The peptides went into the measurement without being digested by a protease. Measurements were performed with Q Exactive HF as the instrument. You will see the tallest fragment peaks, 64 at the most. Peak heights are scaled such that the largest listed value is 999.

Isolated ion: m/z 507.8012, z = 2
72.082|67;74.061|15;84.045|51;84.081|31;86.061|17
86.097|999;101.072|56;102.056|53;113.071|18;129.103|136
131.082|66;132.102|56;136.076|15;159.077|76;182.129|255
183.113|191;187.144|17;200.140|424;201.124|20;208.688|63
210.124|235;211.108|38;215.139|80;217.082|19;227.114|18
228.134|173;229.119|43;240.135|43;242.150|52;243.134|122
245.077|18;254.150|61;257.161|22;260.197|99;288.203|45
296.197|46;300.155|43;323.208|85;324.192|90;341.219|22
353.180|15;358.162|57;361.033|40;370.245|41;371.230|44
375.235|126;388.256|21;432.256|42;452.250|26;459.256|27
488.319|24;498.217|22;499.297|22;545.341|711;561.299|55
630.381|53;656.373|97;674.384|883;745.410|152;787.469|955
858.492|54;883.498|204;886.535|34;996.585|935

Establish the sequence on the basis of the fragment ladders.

Precursor m/z = 507.8012, charge = 2+, neutral mass = 1013.588 Da.

y series (read from the C-terminus; start 19.018, water plus a proton):
y1 132.102: +113.084 = L/I
y2 288.203: +156.101 = R
y3 375.235: +87.032 = S
y4 488.319: +113.084 = L/I
y5 545.341: +57.022 = G
y6 674.384: +129.043 = E
y7 787.469: +113.085 = L/I
y8 886.535: +99.066 = V
Difference between MH+ and the last y ion: 128.06 = Q

Starting from a proton (1.007), the b series reads from the N-terminus:
b2 228.134: +227.127 = a gap that fits A + R, or L/I + N, or Q + V (order open)
b3 341.219: +113.085 = L/I
b ion 883.498: +542.279 = residues left unassigned
Delta mass, final b ion to full peptide (MH+ minus water): 113.09 = L/I

matched_peptide = QVIEGISRL; calculated_mass = 1013.587 Da. The mass differences alone cannot distinguish L from I.

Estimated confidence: near certain
Annotation:
- 72.082: immonium V
- 84.045: immonium E-H2O
- 86.097: immonium L/I
- 101.072: a1
- 102.056: immonium E
- 132.102: y1
- 183.113: internal-IS-H2O
- 200.140: a2
- 201.124: internal-IS
- 210.124: b2-H2O
- 211.108: b2-NH3
- 215.139: internal-IE-CO
- 228.134: b2
- 243.134: internal-IE
- 288.203: y2
- 300.155: internal-IEG
- 323.208: b3-H2O
- 324.192: b3-NH3
- 341.219: b3
- 375.235: y3
- 452.250: b4-H2O
- 488.319: y4
- 545.341: y5
- 656.373: y6-H2O
- 674.384: y6
- 787.469: y7
- 883.498: b8
- 886.535: y8